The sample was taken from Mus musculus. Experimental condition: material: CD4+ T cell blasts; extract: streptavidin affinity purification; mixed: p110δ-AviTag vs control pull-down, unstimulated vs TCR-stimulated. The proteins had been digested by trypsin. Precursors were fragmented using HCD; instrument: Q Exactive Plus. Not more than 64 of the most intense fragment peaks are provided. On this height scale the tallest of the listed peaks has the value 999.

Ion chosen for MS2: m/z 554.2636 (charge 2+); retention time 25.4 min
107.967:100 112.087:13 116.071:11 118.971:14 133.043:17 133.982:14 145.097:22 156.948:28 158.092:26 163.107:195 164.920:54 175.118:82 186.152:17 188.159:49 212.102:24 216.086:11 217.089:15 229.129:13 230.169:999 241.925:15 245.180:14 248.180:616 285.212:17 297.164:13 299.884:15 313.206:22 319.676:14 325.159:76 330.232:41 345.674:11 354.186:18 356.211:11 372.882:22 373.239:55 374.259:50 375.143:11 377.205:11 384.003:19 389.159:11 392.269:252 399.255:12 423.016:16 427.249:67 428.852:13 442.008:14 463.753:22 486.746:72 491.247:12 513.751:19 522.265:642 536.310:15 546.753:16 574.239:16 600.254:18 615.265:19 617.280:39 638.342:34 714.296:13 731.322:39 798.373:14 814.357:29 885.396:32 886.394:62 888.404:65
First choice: (tmt)-M(ox)NPNC(cam)AR
Confidence: fairly confident, 90%
Could also be: nothing close
Theoretical neutral mass: 1106.5164 Da
Precursor error: -3.4 ppm
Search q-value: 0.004
Protein: LIM and SH3 domain protein 1 (Lasp1, Q61792)
Position in protein: 1-7
Organism: Mus musculus
Neutral mass: 1106.513 Da
Annotation:
107.967 100 n/a
112.087 13 imm(R-NH3)
116.071 11 n/a
118.971 14 n/a
133.043 17 imm(C(cam))
133.982 14 n/a
145.097 22 n/a
156.948 28 n/a
158.092 26 y1-NH3
163.107 195 n/a
164.920 54 n/a
175.118 82 y1
186.152 17 n/a
188.159 49 n/a
212.102 24 n/a
216.086 11 n/a
217.089 15 n/a
229.129 13 y2-NH3
230.169 999 whole tag
241.925 15 n/a
245.180 14 n/a
248.180 616 n/a
285.212 17 n/a
297.164 13 n/a
299.884 15 n/a
313.206 22 n/a
319.676 14 n/a
325.159 76 n/a
330.232 41 n/a
345.674 11 n/a
354.186 18 n/a
356.211 11 n/a
372.882 22 n/a
373.239 55 n/a
374.259 50 n/a
375.143 11 n/a
377.205 11 b1
384.003 19 n/a
389.159 11 y3-NH3
392.269 252 n/a
399.255 12 n/a
423.016 16 n/a
427.249 67 b2-CH4SO
428.852 13 n/a
442.008 14 n/a
463.753 22 n/a
486.746 72 n/a
491.247 12 b2
513.751 19 n/a
522.265 642 precursor-CH4SO^2
536.310 15 n/a
546.753 16 n/a
574.239 16 n/a
600.254 18 y5-NH3
615.265 19 n/a
617.280 39 y5
638.342 34 b4-CH4SO
714.296 13 y6-NH3
731.322 39 y6
798.373 14 b5-CH4SO
814.357 29 n/a
885.396 32 n/a
886.394 62 n/a
888.404 65 n/a